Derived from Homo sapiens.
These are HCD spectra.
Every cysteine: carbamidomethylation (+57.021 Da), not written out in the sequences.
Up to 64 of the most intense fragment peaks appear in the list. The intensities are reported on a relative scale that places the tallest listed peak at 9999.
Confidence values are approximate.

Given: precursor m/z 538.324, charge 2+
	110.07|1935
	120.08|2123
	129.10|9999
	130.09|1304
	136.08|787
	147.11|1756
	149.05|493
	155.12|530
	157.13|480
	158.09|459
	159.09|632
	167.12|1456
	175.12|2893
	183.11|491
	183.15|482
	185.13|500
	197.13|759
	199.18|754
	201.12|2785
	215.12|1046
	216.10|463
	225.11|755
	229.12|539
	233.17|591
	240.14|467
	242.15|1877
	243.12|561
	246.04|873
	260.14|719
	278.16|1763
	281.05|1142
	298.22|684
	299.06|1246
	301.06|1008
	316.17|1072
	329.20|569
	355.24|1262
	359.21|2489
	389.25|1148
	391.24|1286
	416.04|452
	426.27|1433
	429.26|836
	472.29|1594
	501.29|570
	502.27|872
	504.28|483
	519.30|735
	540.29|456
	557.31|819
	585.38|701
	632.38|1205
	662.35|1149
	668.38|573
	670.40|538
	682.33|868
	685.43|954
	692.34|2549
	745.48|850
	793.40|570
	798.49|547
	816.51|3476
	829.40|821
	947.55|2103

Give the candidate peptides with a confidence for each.
KMAILQIMK
Estimated probability: 99%

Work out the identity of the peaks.
y1 at 147.11, y2 at 278.16, y3 at 391.24, y4 at 519.30, y5 at 632.38, y7 at 816.51, y8 at 947.55, b2 at 260.14, b7 at 798.49, y1-H2O at 129.10, y1-NH3 at 130.09, y4-H2O at 501.29, y4-NH3 at 502.27, b2-NH3 at 243.12, b6-NH3 at 668.38, internal AIL at 298.22, internal MAI at 316.17, internal ILQ at 355.24, internal AILQ at 426.27, internal MAIL at 429.26